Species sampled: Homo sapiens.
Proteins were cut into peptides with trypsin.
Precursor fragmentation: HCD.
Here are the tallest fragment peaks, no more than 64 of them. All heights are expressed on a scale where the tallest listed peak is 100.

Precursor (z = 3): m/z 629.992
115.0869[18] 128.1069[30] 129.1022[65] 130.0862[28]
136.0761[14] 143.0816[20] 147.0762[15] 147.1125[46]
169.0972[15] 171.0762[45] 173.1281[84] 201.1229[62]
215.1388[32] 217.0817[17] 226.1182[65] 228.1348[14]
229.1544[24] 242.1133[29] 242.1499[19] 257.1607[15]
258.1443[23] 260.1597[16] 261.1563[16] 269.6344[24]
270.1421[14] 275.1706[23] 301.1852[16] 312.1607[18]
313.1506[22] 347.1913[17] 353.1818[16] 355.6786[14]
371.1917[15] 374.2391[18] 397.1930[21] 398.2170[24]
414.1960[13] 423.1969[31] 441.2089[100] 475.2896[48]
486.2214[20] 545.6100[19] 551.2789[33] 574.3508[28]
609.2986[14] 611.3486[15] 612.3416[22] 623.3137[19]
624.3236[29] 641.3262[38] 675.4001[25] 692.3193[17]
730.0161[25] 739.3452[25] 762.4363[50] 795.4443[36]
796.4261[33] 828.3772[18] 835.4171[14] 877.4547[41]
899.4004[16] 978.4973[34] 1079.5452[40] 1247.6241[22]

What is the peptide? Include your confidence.
#1 VTPQSQPATTDSTVTVQK (99%)

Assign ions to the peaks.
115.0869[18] [n/a] 128.1069[30] [n/a] 129.1022[65] [y1-18] 130.0862[28] [y1-17]
136.0761[14] [n/a] 143.0816[20] [n/a] 147.0762[15] [n/a] 147.1125[46] [y1]
169.0972[15] [n/a] 171.0762[45] [n/a] 173.1281[84] [a2] 201.1229[62] [b2]
215.1388[32] [n/a] 217.0817[17] [n/a] 226.1182[65] [n/a] 228.1348[14] [n/a]
229.1544[24] [n/a] 242.1133[29] [n/a] 242.1499[19] [n/a] 257.1607[15] [y2-18]
258.1443[23] [y2-17] 260.1597[16] [n/a] 261.1563[16] [n/a] 269.6344[24] [n/a]
270.1421[14] [PAT internal] 275.1706[23] [y2] 301.1852[16] [n/a] 312.1607[18] [n/a]
313.1506[22] [PQS internal] 347.1913[17] [n/a] 353.1818[16] [n/a] 355.6786[14] [n/a]
371.1917[15] [PATT internal] 374.2391[18] [y3] 397.1930[21] [n/a] 398.2170[24] [n/a]
414.1960[13] [TPQS internal] 423.1969[31] [n/a] 441.2089[100] [PQSQ internal] 475.2896[48] [y4]
486.2214[20] [PATTD internal] 545.6100[19] [n/a] 551.2789[33] [n/a] 574.3508[28] [y5]
609.2986[14] [PQSQPA internal] 611.3486[15] [n/a] 612.3416[22] [n/a] 623.3137[19] [b6-18]
624.3236[29] [y12(2+)] 641.3262[38] [b6] 675.4001[25] [y6] 692.3193[17] [n/a]
730.0161[25] [n/a] 739.3452[25] [n/a] 762.4363[50] [y7] 795.4443[36] [n/a]
796.4261[33] [n/a] 828.3772[18] [n/a] 835.4171[14] [y16-18(2+)] 877.4547[41] [y8]
899.4004[16] [n/a] 978.4973[34] [y9] 1079.5452[40] [y10] 1247.6241[22] [y12]

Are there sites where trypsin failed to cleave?
Count: 0.